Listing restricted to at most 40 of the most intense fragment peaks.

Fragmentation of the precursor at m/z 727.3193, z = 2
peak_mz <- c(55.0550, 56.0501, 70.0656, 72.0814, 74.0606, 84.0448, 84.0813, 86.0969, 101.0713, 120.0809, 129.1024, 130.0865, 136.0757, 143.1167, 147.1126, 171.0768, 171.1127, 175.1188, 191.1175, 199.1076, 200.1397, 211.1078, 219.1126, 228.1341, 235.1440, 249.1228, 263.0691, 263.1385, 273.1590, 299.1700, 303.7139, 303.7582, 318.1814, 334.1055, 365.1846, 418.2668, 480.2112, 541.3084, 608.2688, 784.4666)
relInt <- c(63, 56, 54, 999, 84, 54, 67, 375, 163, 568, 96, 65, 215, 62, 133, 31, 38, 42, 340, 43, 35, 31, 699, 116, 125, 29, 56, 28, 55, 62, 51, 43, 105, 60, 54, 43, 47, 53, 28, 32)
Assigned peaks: y1 at 147.1126; y3 at 365.1846; y4 at 480.2112; y5 at 608.2688; b2 at 219.1126; b3 at 318.1814; y1-H2O at 129.1024; y1-NH3 at 130.0865; a2 at 191.1175; int. AV-CO at 143.1167; int. AV at 171.1127; int. VY-CO at 235.1440; int. VY at 263.1385; int. DSM at 334.1055; imm V at 72.0814; imm Q-NH3 at 84.0448; imm K-NH3 at 84.0813; imm Q at 101.0713; imm F at 120.0809; imm Y at 136.0757
Assignment: FAVYDSYQDSMK, 99%
Mods: none
Elemental formula: C65H92N14O22S
Calculated monoisotopic mass: 1452.6231 Da
Residues whose order the peaks leave open: F1-A2, Y4-Y7, S10-M11

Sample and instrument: The sample derives from Fructobacillus tropaeoli. Sample conditions: strain: CRL 2034; material: cell-free extract; medium: MRSf; time: 24 h growth; extract: size-exclusion chromatography selenium peak fraction, trypsin digest. The proteins had been digested by trypsin. Mass spectrometer Q Exactive HF, fragmentation HCD.